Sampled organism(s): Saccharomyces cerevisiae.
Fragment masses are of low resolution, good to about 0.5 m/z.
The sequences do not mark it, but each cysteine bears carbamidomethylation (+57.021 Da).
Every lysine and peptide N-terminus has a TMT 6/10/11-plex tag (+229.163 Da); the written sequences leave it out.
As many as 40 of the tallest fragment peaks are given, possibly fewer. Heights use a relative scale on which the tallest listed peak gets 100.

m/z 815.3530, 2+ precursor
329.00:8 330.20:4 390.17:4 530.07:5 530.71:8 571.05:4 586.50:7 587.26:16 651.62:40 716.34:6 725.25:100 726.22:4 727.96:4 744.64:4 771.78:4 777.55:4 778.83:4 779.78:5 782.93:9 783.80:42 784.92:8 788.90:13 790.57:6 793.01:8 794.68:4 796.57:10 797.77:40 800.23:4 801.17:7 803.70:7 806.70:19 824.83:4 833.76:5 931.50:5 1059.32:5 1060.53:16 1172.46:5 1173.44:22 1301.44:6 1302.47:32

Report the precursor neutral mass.
The expression (m/z − 1.00728) × 2 evaluates to 1628.691 Da.

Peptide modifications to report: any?
Yes, specifically oxidation on M10.

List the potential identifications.
1. HSMSEEELEM[Oxidation]Y	highly likely

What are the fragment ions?
329.00 y2
530.07 b7++
571.05 y4
651.62 b9++
725.25 b10++
801.17 b5
1059.32 b7
1172.46 b8
1301.44 b9

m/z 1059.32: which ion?
m/z 1059.32: b7, the first 7 residues (HSMSEEE), charge 1+.